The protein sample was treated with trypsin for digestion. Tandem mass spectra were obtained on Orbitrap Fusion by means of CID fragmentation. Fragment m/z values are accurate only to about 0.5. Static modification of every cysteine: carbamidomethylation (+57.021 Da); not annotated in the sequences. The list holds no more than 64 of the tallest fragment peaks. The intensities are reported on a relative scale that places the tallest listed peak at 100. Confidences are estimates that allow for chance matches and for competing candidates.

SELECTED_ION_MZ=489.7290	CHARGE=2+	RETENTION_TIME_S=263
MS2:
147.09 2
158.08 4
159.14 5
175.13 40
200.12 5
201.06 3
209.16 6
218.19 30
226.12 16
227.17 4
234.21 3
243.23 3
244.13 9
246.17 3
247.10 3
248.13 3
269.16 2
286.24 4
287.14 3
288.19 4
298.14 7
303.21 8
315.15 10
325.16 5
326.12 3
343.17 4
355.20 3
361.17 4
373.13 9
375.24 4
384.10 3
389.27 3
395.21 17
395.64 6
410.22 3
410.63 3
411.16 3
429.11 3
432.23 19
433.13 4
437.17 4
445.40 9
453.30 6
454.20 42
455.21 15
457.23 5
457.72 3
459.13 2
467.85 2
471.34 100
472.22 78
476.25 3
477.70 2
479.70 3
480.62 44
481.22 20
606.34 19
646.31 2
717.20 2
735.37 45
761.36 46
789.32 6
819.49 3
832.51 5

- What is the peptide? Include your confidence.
  DKELCDAK
Probability: 99%

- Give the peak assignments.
  761.36 b6, 735.37 y6, 480.62 precursor-H2O 2+, 218.19 y2, 432.23 y7 2+, 606.34 y5, 226.12 b2-H2O, 315.15 y3-H2O, 244.13 b2, 373.13 b3, 832.51 b7, 355.20 b3-H2O, 476.25 y4-NH3, 147.09 y1, 646.31 b5

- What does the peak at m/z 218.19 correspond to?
  That peak, m/z 218.19, is y2: the last 2 residues (AK), charge 1+.

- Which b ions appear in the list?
  b2, b3, b5, b6 and b7.

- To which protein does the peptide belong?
  Uric acid-xanthine permease (AB1Y20_021049, A0AB34JK83), residues 100 to 107.